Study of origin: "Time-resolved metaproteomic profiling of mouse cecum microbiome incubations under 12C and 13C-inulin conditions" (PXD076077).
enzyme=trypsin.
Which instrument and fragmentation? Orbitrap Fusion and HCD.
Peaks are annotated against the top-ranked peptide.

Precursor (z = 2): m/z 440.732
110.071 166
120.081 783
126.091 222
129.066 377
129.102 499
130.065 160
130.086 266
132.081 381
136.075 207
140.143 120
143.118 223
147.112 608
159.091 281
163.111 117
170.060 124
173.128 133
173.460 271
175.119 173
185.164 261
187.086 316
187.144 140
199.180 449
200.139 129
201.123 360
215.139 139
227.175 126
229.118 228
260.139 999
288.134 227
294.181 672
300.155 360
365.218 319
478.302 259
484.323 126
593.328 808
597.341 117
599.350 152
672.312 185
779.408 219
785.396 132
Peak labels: 260.139 a2+, 593.328 y5+, 120.081 immonium F, 294.181 y2+, 147.112 y1+, 129.102 y1-H2O+, 201.123 int(DL-CO), 300.155 int(DLA), 365.218 y3+, 159.091 immonium W, 130.086 y1-NH3+, 478.302 y4+, 229.118 int(DL), 288.134 b2+, 779.408 y6+
Sequences that fit:
- TWDLAFK	secure
Molecular formula: C43H61N9O11
Calculated mass: 879.4491 Da
Explained intensity: 58%
Cleavages seen: 6 of 6
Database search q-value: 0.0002
Neutral mass: 879.449 Da